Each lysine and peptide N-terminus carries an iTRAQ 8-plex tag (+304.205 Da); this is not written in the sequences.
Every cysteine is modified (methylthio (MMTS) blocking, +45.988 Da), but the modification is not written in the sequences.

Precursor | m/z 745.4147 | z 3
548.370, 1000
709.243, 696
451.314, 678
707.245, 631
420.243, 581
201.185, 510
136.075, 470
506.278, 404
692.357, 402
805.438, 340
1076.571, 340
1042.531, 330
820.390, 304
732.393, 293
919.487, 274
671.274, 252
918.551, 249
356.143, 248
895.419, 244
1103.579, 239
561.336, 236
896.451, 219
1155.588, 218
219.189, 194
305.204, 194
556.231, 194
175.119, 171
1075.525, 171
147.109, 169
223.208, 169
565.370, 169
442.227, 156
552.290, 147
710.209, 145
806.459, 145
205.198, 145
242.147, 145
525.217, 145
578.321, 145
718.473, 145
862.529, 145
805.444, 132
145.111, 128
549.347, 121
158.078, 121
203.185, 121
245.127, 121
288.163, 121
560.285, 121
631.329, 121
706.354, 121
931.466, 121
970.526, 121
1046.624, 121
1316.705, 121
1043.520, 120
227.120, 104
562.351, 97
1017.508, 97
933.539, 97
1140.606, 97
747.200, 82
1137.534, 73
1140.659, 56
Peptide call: QQMILQIGVVNEAPFSR
Certainty: 98%
Runners-up: none found
Modifications: only the fixed ones
Chemical formula: C92[13C]7H164N27[15N]O28S
Calculated monoisotopic mass: 2233.2196 Da
Backbone bonds with an ion: 8 of 16
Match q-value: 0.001
Protein's organism: Homo sapiens
Observed mass: 2233.222 Da
Stretches of unproven order: Q1-Q2, Q6-V10, E12-A13, P14-S16
What each peak is: 175.12 -> y1 | 245.13 -> y2-17 | 506.28 -> y4 | 560.29 -> y5-17 | 561.34 -> b2 | 692.36 -> b3 | 706.35 -> y6 | 805.44 -> b4 | 820.39 -> y7 | 918.55 -> b5 | 1316.71 -> y12

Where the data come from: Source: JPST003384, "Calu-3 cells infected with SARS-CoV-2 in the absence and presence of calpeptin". organism=Homo sapiens. Sample conditions: strain: Calu-3; material: cells. Protein cleavage by trypsin. Mass spectrometer used: TripleTOF 5600.